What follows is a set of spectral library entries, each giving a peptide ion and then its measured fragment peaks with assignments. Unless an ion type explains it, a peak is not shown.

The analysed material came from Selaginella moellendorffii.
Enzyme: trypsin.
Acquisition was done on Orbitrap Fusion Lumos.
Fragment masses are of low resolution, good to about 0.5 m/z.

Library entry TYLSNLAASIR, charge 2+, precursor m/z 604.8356
(595.34 m/z, 100) (prec-18(2+))
(944.80 m/z, 85) (y9)
(831.66 m/z, 82) (y8)
(517.47 m/z, 60) (y5)
(375.30 m/z, 29) (y3)
(446.35 m/z, 25) (y4)
(675.51 m/z, 25) (b6-17)
(744.68 m/z, 24) (y7)
(832.75 m/z, 24) (y8+i)
(674.53 m/z, 18) (b6-18)
(472.88 m/z, 16) (y9(2+))
Match probability: 0.99

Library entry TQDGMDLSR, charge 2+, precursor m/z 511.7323
(793.45 m/z, 100) (y7)
(502.77 m/z, 81) (prec-18(2+))
(794.51 m/z, 45) (y7+i)
(230.12 m/z, 28) (b2)
(678.54 m/z, 24) (y6)
(679.67 m/z, 13) (y6+i)
(402.32 m/z, 10) (b4)
(648.40 m/z, 9) (b6)
(202.12 m/z, 5) (a2)
Match probability: 0.90

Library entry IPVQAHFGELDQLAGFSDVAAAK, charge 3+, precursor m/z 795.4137
(865.62 m/z, 100) (y9)
(725.22 m/z, 96) (b13(2+))
(760.78 m/z, 89) (b14(2+))
(668.68 m/z, 87) (b12(2+))
(936.73 m/z, 84) (y10)
(937.72 m/z, 54) (y10+i)
(866.65 m/z, 45) (y9+i)
(661.45 m/z, 28) (y7)
(1084.53 m/z, 18) (b21(2+))
(862.90 m/z, 18) (b16(2+))
(808.57 m/z, 17) (y8)
(1049.51 m/z, 16) (y11)
(979.77 m/z, 14) (b9)
(716.19 m/z, 13) (b13-18(2+))
(1050.69 m/z, 12) (y11+i)
(662.58 m/z, 12) (y7+i)
(767.95 m/z, 11) (y15(2+))
(646.60 m/z, 9) (b6)
(574.57 m/z, 8) (y6)
Match probability: 0.99